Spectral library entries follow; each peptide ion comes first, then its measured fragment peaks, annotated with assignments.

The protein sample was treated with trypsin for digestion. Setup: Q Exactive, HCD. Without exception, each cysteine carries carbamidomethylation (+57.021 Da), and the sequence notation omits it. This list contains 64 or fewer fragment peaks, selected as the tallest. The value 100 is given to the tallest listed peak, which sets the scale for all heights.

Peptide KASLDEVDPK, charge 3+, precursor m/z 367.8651
{84.045, 18} immonium E-H2O
{84.082, 45} immonium K-NH3
{86.097, 63} immonium L/I
{87.056, 7}
{88.040, 33} immonium D
{96.772, 6}
{102.055, 28} immonium E
{110.072, 11}
{112.087, 4}
{117.066, 4}
{120.081, 12}
{129.102, 34} y1-H2O
{130.050, 7}
{130.087, 12} y1-NH3
{136.076, 14}
{141.066, 4}
{143.118, 7}
{145.061, 5}
{147.113, 14} y1
{158.092, 5}
{159.077, 7}
{173.128, 9}
{175.119, 23}
{183.113, 9} b2-NH3
{183.149, 15}
{197.128, 5}
{200.139, 8} b2
{201.123, 6}
{215.139, 4}
{226.155, 14} y2-H2O
{244.166, 100} y2
{245.077, 4}
{254.652, 5}
{262.151, 5}
{263.658, 19}
{287.170, 8} b3
{303.667, 4}
{308.070, 6}
{317.192, 4}
{320.201, 7}
{331.679, 4}
{332.531, 7}
{340.194, 7}
{345.224, 4}
{359.191, 8} y3
{378.728, 15}
{389.251, 7}
{400.257, 14} b4
{428.263, 13}
{458.264, 7} y4
{462.231, 4}
{478.784, 9}
{480.253, 4}
{491.261, 4}
{498.284, 5}
{507.297, 7}
{515.282, 17} b5
{526.309, 25}
{564.288, 6}
{587.305, 5} y5
{605.364, 5}
{626.312, 4} b6-H2O
{639.393, 9}
{644.324, 8} b6
Confidence: 99%

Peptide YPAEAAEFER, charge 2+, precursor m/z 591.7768
{84.082, 6}
{86.097, 28}
{96.772, 10}
{101.072, 3}
{102.056, 6} immonium E
{110.072, 3}
{112.087, 5} immonium R-NH3
{120.081, 7} immonium F
{129.102, 26}
{136.076, 32} immonium Y
{141.102, 12}
{148.060, 3}
{169.097, 23}
{169.134, 5}
{171.113, 4}
{175.119, 26} y1
{185.092, 8}
{185.165, 7}
{197.129, 7}
{199.108, 6}
{201.123, 5}
{215.139, 3}
{226.119, 11}
{233.129, 17} a2
{244.130, 3}
{245.113, 100}
{256.129, 5}
{261.123, 14} b2
{280.164, 5}
{296.197, 8}
{298.141, 10} PAE internal
{306.169, 4}
{355.162, 14}
{367.239, 11}
{369.176, 3} PAEA internal
{373.172, 8}
{425.202, 7}
{443.216, 3}
{451.231, 3} y3
{470.229, 3}
{486.243, 20}
{510.242, 40} y9^2
{514.249, 5}
{516.239, 6}
{569.295, 10}
{580.271, 7} y4
{611.326, 18}
{636.308, 3}
{651.310, 16} y5
{668.360, 7}
{674.314, 9}
{722.347, 25} y6
{787.396, 7}
{814.438, 5}
{835.435, 5}
{836.440, 8}
{851.385, 24} y7
{874.420, 8}
{906.475, 5}
{907.473, 8}
{922.424, 44} y8
{971.487, 11}
{1007.529, 6}
{1019.478, 12} y9
Confidence: 99%

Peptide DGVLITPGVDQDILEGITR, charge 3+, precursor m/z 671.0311
{143.118, 10} GI-CO internal
{155.082, 15} PG internal
{157.134, 7}
{159.092, 21}
{171.113, 9} GI internal
{173.056, 8} b2
{175.119, 27} y1
{177.102, 6}
{197.128, 9} IT-H2O internal
{199.181, 15} LI-CO internal
{201.123, 20} DI-CO internal
{215.139, 15} IT internal
{227.175, 13} LI internal
{229.118, 7} DI internal
{243.133, 8} LE internal
{244.093, 8} DQ internal
{244.129, 20} a3
{254.150, 13} PGV internal
{256.130, 6} TPG internal
{259.140, 6} y2-NH3
{272.124, 92} b3
{276.167, 13} y2
{327.203, 7}
{340.188, 6}
{359.120, 6} DQD internal
{369.177, 24} PGVD internal
{385.208, 50} b4
{446.272, 67} y4
{459.268, 7}
{468.240, 6}
{470.226, 9}
{470.297, 8} a5
{486.255, 10}
{497.234, 6} PGVDQ internal
{498.294, 15} b5
{557.306, 9} y5-H2O
{575.315, 77} y5
{581.330, 7} b6-H2O
{599.345, 13} b6
{612.262, 43} PGVDQD internal
{653.431, 9}
{673.403, 7}
{674.404, 7}
{688.400, 100} y6
{698.351, 8}
{705.330, 6}
{706.873, 89} y13^2
{713.309, 29}
{724.366, 11}
{725.346, 12}
{748.393, 7} y14-H2O^2
{757.397, 41} y14^2
{801.485, 27} y7
{826.399, 8}
{844.456, 6}
{871.431, 12}
{916.511, 29} y8
{927.560, 6}
{939.480, 6}
{1027.548, 6} y9-NH3
{1044.570, 15} y9
{1159.596, 23} y10
{1315.684, 10} y12
{1412.734, 8} y13
Confidence: 99%

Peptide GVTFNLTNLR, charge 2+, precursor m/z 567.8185
{81.158, 5}
{84.045, 4}
{86.097, 13} immonium L/I
{87.056, 6} immonium N
{96.772, 12}
{96.779, 2}
{97.499, 2}
{101.072, 2}
{120.081, 21} immonium F
{129.102, 66} a2
{157.085, 2}
{157.097, 34} b2
{159.092, 5}
{175.119, 20} y1
{185.165, 4}
{201.123, 2} VT internal
{203.118, 2}
{207.113, 21}
{212.140, 2}
{213.124, 8}
{221.129, 52} TF-CO internal
{228.135, 2} NL internal
{231.113, 4} TF-H2O internal
{235.108, 24}
{240.134, 20} b3-H2O
{249.123, 16} TF internal
{258.145, 23} b3
{262.119, 7} FN internal
{288.204, 7} y2
{334.174, 8}
{345.155, 2} TFN-H2O internal
{359.207, 8}
{363.166, 6} TFN internal
{387.202, 5} b4-H2O
{402.245, 13} y3
{430.734, 2} y7-NH3^2
{439.251, 2} y7^2
{456.222, 2}
{480.770, 3} y8-H2O^2
{481.256, 2} y8-NH3^2
{484.219, 3}
{486.271, 2} y4-NH3
{502.229, 5} b5-NH3
{503.294, 54} y4
{558.809, 6} precursor-H2O^2
{599.350, 8} y5-NH3
{615.311, 2} b6-NH3
{616.377, 40} y5
{626.357, 2}
{686.384, 17}
{712.410, 2} y6-H2O
{713.388, 10} y6-NH3
{730.420, 100} y6
{741.384, 4}
{799.469, 11}
{800.468, 11}
{860.460, 4} y7-NH3
{877.328, 2}
{877.488, 44} y7
{879.482, 2}
{898.527, 5}
{899.532, 6}
{961.506, 2} y8-NH3
{978.536, 39} y8
Confidence: 99%